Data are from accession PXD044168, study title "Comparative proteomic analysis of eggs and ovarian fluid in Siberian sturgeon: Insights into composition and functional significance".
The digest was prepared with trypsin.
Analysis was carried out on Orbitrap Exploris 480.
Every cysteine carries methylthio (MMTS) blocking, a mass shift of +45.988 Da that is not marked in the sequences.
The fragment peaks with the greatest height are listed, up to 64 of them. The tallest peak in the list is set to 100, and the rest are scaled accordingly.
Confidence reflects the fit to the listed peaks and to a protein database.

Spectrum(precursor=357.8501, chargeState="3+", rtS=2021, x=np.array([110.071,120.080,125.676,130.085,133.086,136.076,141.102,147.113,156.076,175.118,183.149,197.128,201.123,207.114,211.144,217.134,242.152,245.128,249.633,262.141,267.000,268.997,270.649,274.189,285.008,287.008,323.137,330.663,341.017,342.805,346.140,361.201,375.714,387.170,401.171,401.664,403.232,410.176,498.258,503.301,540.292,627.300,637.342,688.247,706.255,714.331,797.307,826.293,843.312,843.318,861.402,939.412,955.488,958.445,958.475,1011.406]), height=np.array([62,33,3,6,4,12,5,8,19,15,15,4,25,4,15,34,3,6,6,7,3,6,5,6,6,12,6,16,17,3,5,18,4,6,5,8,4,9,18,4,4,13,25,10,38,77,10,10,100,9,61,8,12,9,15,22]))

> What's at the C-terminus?
Arginine, written R.

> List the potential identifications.
- IPFSEHWR	99%

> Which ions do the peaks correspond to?
110.071  immonium H
120.080  immonium F
175.118  y1
183.149  a2
211.144  b2
249.633  y3(2+)
361.201  y2
498.258  y3
627.300  y4
714.331  y5
861.402  y6
958.445  y7

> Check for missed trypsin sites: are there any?
Zero missed sites.